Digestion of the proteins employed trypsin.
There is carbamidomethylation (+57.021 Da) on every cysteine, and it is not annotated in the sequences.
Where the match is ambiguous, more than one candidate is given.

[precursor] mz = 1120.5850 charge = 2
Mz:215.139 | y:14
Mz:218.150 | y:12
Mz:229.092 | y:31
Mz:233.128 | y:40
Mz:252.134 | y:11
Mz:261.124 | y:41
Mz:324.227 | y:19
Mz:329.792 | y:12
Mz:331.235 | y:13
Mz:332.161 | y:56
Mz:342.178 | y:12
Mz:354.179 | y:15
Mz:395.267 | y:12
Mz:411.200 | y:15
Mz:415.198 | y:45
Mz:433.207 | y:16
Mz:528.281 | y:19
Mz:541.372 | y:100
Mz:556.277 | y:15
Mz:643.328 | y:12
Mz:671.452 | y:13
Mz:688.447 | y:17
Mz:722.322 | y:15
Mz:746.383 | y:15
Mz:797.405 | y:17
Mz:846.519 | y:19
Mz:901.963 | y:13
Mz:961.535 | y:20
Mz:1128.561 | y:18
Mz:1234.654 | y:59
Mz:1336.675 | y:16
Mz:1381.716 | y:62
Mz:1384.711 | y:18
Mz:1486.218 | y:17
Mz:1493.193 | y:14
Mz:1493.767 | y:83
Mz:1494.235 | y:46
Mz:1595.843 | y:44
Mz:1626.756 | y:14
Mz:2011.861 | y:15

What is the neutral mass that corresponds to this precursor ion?
In daltons, 2239.155, from (m/z − 1.00728) × 2.

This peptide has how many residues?
20 residues in total.

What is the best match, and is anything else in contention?
EIAPYATLFCIDASFPILAK (almost certain)

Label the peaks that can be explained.
218.150 is y2; 331.235 is y3; 541.372 is y5; 688.447 is y6; 846.519 is y8; 961.535 is y9; 1234.654 is y11; 1381.716 is y12; 1595.843 is y14; 746.383 is b7; 556.277 is b5-H2O; 215.139 is a2; 324.227 is internal-PIL; 332.161 is internal-APY; 395.267 is internal-PILA; 433.207 is internal-PYAT

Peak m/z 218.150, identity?
Ion y2 is the peak at m/z 218.150: the last 2 residues (AK), charge 1+.

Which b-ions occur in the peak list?
b7.

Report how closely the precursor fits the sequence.
The m/z calculates to 1120.5872, so the error is -2.0 ppm.